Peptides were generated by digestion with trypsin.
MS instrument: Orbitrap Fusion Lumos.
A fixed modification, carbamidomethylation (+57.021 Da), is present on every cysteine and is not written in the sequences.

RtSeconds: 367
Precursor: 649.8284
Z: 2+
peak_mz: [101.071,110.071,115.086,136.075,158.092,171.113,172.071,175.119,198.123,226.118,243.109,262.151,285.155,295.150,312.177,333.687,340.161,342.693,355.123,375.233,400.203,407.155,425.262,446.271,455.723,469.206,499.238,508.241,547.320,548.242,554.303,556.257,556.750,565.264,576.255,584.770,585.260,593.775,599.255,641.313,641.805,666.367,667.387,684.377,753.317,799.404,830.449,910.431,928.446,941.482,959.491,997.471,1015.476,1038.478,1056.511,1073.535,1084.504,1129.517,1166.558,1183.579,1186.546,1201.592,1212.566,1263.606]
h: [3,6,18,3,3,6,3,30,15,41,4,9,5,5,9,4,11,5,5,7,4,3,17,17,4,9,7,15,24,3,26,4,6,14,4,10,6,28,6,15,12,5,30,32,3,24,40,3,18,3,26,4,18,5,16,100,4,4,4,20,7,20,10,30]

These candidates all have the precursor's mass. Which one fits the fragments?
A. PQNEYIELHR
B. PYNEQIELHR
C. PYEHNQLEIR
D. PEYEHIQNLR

Select A (PQNEYIELHR). Matches among the b and y ions: 12 for A, 6 for B, 2 for C and 2 for D.

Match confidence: 99%
Fragment annotation: 101.071: immonium Q; 110.071: immonium H; 136.075: immonium Y; 158.092: y1-17; 175.119: y1; 198.123: a2; 226.118: b2; 243.109: internal-QN; 295.150: y2-17; 312.177: y2; 340.161: b3; 407.155: internal-NEY; 425.262: y3; 469.206: b4; 554.303: y4; 641.313: p-17(2+); 667.387: y5; 830.449: y6; 941.482: y7-18; 959.491: y7; 1056.511: y8-17; 1073.535: y8; 1183.579: y9-18; 1201.592: y9